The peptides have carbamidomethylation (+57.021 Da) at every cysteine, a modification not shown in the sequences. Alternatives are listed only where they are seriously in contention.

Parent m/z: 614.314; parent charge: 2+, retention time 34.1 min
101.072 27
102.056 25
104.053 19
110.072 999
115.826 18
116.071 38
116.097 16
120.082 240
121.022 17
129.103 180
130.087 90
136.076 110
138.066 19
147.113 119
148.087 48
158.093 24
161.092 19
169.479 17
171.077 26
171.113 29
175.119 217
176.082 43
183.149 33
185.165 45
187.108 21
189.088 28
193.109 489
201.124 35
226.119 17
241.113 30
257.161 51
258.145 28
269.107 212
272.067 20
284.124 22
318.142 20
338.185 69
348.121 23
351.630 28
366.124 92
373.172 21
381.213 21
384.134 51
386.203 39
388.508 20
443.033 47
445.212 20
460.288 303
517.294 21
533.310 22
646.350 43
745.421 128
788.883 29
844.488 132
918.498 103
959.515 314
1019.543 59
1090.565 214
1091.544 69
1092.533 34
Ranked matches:
  HMDVVADSVVR - 99%
Formula: C51H86N16O17S | Monoisotopic mass: 1226.6078 Da | Explained intensity: 55% | Backbone bonds with an ion: 7 of 10 | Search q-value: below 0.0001 | Source protein: Tyrosine phenol-lyase (tpl, A0A0B7GY79) | Position in protein: 422-432 | Observed mass: 1226.613 Da | Order not shown by the fragments: A6-D7, S8-V10
Peak annotations: imm M at 104.053; imm H at 110.072; y(1)-NH3 at 158.093; VA internal at 171.113; y(1) at 175.119; SV internal at 187.108; a(2) at 241.113; y(2)-NH3 at 257.161; b(2) at 269.107; b(3)-H2O at 366.124; VADS internal at 373.172; b(3) at 384.134; MDVV internal at 445.212; y(4) at 460.288; y(6) at 646.350; y(7) at 745.421; y(8) at 844.488; y(9) at 959.515; y(10) at 1090.565

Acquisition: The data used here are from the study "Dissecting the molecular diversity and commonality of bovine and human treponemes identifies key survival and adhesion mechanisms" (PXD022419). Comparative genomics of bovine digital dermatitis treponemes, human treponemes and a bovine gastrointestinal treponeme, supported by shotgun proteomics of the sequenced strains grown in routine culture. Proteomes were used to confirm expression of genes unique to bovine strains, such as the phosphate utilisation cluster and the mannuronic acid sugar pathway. Sample details: material: cell pellet. The protease used was trypsin. Instrument for these spectra: Q Exactive.